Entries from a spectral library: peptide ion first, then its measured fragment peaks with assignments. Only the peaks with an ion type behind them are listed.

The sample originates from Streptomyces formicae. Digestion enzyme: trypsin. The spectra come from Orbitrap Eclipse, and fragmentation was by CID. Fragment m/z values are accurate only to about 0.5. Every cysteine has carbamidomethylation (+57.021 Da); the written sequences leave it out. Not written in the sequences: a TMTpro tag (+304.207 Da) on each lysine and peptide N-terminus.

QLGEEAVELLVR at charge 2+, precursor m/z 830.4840
433.3 57 (b1),
500.4 53 (y4),
546.4 28 (b2),
603.4 15 (b3),
629.4 11 (y5),
715.5 9 (b4-17),
728.3 17 (y6),
732.4 36 (b4),
799.6 43 (y7),
822.0 49 (parent-18^2+),
861.5 33 (b5),
928.5 42 (y8),
932.5 35 (b6),
1031.6 26 (b7),
1057.5 11 (y9),
1114.6 77 (y10),
1115.6 9 (y10 M+1),
1160.6 70 (b8),
1227.7 100 (y11),
1228.6 16 (y11 M+1),
1273.7 28 (b9),
1386.8 27 (b10),
1485.8 23 (b11)
Estimated confidence: secure, 99%